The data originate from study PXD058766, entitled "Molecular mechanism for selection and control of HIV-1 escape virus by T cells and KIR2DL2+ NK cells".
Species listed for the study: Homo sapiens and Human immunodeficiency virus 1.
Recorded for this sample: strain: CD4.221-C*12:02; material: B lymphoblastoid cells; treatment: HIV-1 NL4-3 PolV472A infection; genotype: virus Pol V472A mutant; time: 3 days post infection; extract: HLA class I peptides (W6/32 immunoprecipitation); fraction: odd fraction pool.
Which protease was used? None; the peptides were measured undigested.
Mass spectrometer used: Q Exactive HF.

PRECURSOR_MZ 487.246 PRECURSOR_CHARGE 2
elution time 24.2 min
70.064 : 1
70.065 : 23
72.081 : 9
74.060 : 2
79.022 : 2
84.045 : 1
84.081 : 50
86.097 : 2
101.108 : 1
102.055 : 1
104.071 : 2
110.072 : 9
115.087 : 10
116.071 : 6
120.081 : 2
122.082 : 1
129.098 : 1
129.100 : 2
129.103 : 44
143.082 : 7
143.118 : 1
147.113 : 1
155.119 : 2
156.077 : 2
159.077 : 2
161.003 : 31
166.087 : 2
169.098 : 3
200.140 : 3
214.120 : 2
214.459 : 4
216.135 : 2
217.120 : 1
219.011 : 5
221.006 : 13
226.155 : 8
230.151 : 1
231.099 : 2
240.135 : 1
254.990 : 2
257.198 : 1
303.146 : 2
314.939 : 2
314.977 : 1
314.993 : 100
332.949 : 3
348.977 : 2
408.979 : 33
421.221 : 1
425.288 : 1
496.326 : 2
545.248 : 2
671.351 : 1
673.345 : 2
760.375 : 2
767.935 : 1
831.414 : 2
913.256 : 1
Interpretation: AAASKNQHF 90%
Modifications: none; Intensity explained: 22%; Order not fixed by the main ion series: N6-Q7
Interpreted peaks:
70.064 : 1 "?"
70.065 : 23 "?"
72.081 : 9 "?"
74.060 : 2 "?"
79.022 : 2 "?"
84.045 : 1 "imm. Q-NH3"
84.081 : 50 "imm. K-NH3"
86.097 : 2 "?"
101.108 : 1 "imm. K"
102.055 : 1 "?"
104.071 : 2 "?"
110.072 : 9 "imm. H"
115.087 : 10 "a2"
116.071 : 6 "?"
120.081 : 2 "imm. F"
122.082 : 1 "?"
129.098 : 1 "?"
129.100 : 2 "?"
129.103 : 44 "?"
143.082 : 7 "b2"
143.118 : 1 "?"
147.113 : 1 "?"
155.119 : 2 "?"
156.077 : 2 "?"
159.077 : 2 "?"
161.003 : 31 "?"
166.087 : 2 "y1"
169.098 : 3 "?"
200.140 : 3 "?"
214.120 : 2 "b3"
214.459 : 4 "?"
216.135 : 2 "?"
217.120 : 1 "?"
219.011 : 5 "?"
221.006 : 13 "?"
226.155 : 8 "?"
230.151 : 1 "?"
231.099 : 2 "?"
240.135 : 1 "?"
254.990 : 2 "?"
257.198 : 1 "?"
303.146 : 2 "y2"
314.939 : 2 "?"
314.977 : 1 "?"
314.993 : 100 "?"
332.949 : 3 "?"
348.977 : 2 "?"
408.979 : 33 "?"
421.221 : 1 "?"
425.288 : 1 "?"
496.326 : 2 "?"
545.248 : 2 "y4"
671.351 : 1 "b7"
673.345 : 2 "y5"
760.375 : 2 "y6"
767.935 : 1 "?"
831.414 : 2 "y7"
913.256 : 1 "?"